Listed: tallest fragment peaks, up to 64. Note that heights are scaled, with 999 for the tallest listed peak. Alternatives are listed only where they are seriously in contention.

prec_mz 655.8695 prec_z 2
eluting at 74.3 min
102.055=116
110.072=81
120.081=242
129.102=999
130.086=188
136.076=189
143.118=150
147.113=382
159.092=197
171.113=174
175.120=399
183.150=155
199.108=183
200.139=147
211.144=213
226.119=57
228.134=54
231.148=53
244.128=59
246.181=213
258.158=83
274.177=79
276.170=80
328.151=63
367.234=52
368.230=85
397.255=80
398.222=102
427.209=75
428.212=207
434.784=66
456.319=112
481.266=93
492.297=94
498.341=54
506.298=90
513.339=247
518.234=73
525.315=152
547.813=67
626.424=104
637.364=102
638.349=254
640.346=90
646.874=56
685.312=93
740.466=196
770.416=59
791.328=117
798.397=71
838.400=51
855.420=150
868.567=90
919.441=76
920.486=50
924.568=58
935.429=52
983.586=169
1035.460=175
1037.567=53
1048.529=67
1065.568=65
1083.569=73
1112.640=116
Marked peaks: y(1)-H2O = 129.102; y(1) = 147.113; y(5) = 513.339; y(2) = 246.181; b(8)^2 = 428.212; y(7) = 740.466; y(1)-NH3 = 130.086; b(2) = 199.108; a(2) = 171.113; y(9) = 983.586; b(8) = 855.420; immonium E = 102.055; y(10) = 1112.640; y(4) = 456.319; y(6) = 626.424; y(9)^2 = 492.297; b(6) = 685.312; y(8) = 868.567; b(7) = 798.397; b(10)-NH3 = 1048.529; y(10)-H2O^2 = 547.813; y(8)^2 = 434.784; b(10) = 1065.568; b(3) = 328.151; a(10) = 1037.567; int(GPLV) = 367.234; b(8)-NH3 = 838.400
Putative peptide: (fo)-AVEDKNIGPLVK (confidence 0.85)
Modified residues: formylation on the N-terminus; Calculated monoisotopic mass: 1309.7242 Da; Explained intensity: 51%; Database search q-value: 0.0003; From protein: NADH-ubiquinone oxidoreductase 75 kDa subunit, mitochondrial (Ndufs1, Q91VD9); Location: 159-170; Precursor neutral mass: 1309.724 Da

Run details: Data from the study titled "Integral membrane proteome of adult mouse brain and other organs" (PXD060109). Taxonomy: Mus musculus. Experimental condition: genotype: wild type; material: heart; extract: integral membrane fraction (carbonate-extracted); time: adult. Protease for the digest: trypsin.